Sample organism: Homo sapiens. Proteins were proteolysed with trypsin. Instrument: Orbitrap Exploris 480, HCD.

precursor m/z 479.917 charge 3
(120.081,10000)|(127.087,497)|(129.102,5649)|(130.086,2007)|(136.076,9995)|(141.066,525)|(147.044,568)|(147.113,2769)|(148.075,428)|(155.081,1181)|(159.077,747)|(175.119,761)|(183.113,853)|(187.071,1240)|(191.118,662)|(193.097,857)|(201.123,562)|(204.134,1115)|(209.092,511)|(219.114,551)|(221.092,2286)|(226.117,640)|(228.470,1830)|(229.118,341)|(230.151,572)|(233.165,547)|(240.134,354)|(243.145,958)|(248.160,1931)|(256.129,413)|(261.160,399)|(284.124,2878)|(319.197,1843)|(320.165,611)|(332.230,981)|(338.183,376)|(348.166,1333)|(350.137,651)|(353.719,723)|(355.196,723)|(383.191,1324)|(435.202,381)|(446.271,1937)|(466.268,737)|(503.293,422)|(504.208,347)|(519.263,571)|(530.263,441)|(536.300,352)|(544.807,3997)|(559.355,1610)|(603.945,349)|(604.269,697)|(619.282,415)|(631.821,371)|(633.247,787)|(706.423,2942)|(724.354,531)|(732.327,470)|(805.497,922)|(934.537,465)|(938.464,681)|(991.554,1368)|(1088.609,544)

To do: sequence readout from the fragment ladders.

With a charge of 3+, the precursor at m/z 479.917 amounts to 1436.729 Da as a neutral molecule.

The y-ion series, read from the C-terminus, with a start of 19.018 (water plus a proton):
y1 147.113: +128.095 = K
y2 204.134: +57.021 = G
y3 332.230: +128.096 = K
y4 446.271: +114.041 = N
y5 559.355: +113.084 = L/I
y6 706.423: +147.068 = F
y7 805.497: +99.074 = V
y8 934.537: +129.040 = E
y9 991.554: +57.017 = G
y10 1088.609: +97.055 = P
From the last y ion to the whole peptide (MH+): 349.13 = possibly W + Y (order not shown)

The b series is read from the N-terminus and starts from a proton (1.007):
b2 221.092: +220.085 = possibly G + Y (order not shown)
b3 350.137: +129.045 = E
b5 504.208: +154.071 = possibly G + P (order not shown)
b6 633.247: +129.039 = E
b7 732.327: +99.080 = V

What the steps support is (220.085 Da)EPGEVFLNKGK; they leave the rest open. L = Leu or Ile.

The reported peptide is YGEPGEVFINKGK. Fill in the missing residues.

- YG: calculated 220.085, observed 220.085
Total: 1436.730 Da calculated, 1436.729 Da from the precursor.

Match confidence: very high, 99%
Fragment assignments: 120.081 = Imm-F, 136.076 = Imm-Y, 129.102 = y1-H2O, 544.807 = y10^2+, 706.423 = y6, 284.124 = internal GEP, 147.113 = y1, 221.092 = b2, 130.086 = y1-NH3, 446.271 = y4, 559.355 = y5, 991.554 = y9, 383.191 = internal PGEV, 187.071 = internal GE, 155.081 = internal PG, 204.134 = y2, 332.230 = y3, 243.145 = internal NK, 805.497 = y7, 193.097 = a2, 633.247 = b6, 159.077 = internal GE-CO, 353.719 = y6^2+, 350.137 = b3, 201.123 = internal EV-CO, 233.165 = internal FI-CO, 1088.609 = y10, 127.087 = internal PG-CO, 732.327 = b7, 934.537 = y8, 530.263 = internal PGEVF, 261.160 = internal FI, 536.300 = y10-NH3^2+, 504.208 = b5, 229.118 = internal EV